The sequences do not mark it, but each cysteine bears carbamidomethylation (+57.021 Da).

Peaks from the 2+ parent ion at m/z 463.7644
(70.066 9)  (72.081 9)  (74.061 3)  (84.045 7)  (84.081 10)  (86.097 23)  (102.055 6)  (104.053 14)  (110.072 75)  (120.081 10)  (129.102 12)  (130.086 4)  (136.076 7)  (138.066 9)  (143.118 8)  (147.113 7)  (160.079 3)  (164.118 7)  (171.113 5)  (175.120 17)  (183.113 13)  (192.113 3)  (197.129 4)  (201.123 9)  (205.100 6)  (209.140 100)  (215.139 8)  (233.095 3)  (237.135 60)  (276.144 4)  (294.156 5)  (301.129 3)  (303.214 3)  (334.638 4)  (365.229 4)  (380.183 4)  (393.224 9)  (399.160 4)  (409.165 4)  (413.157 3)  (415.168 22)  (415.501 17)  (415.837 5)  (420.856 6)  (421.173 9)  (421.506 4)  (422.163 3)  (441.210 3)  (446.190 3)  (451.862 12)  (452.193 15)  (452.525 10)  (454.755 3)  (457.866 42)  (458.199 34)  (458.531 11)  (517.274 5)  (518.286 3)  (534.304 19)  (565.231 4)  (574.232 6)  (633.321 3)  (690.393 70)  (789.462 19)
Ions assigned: 175.120 y1, 534.304 y4, 690.393 y6, 789.462 y7, 237.135 b2, 294.156 b3, 393.224 b4, 517.274 y4-NH3, 276.144 b3-H2O, 209.140 a2, 365.229 a4, 454.755 precursor-H2O^2, 197.129 internal-VP, 70.066 imm(P), 72.081 imm(V), 110.072 imm(H), 136.076 imm(Y)
First choice: HVGVPYVR, 0.95
Chemical formula: C43H67N13O10
Calculated mass: 925.5134 Da
Share of listed intensity explained: 51%
Bond coverage: 5 of 7
From protein: NIF3-like protein 1 (PSYICH_LOCUS12375, A0A9P0GGH0)
Protein positions: 196-203
Order not shown by the fragments: P5-V7

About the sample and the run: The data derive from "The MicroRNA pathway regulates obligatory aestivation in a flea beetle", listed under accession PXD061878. The analysed material came from Psylliodes chrysocephalus. Digest: trypsin. Setup: Q Exactive, HCD.